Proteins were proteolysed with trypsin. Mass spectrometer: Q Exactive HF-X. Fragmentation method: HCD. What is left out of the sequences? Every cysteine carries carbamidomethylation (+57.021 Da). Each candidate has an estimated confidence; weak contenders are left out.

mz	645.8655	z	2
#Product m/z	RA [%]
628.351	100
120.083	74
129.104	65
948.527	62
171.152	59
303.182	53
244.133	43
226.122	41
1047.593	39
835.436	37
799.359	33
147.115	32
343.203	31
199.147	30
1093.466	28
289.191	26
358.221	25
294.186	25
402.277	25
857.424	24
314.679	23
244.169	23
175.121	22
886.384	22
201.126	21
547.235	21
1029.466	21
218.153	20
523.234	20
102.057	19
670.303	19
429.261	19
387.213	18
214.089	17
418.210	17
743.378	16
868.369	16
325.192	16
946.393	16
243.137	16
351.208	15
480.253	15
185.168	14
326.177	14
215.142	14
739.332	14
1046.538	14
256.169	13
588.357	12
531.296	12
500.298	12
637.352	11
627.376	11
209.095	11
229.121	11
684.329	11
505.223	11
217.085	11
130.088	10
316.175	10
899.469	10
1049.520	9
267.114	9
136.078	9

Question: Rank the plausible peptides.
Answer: DKVLNQIEGFK
ID confidence: 99%

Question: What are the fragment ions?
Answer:
m/z 102.057: imm E
m/z 120.083: imm F
m/z 129.104: y1-H2O
m/z 130.088: y1-NH3
m/z 147.115: y1
m/z 226.122: b2-H2O
m/z 244.133: b2
m/z 294.186: y2
m/z 325.192: b3-H2O
m/z 326.177: b3-NH3
m/z 343.203: b3
m/z 351.208: y3
m/z 480.253: y4
m/z 588.357: y10++
m/z 637.352: p-NH3++
m/z 835.436: y7
m/z 948.527: y8
m/z 1047.593: y9

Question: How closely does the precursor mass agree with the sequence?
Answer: The mass error is +14.3 ppm, as the calculated m/z is 645.8563.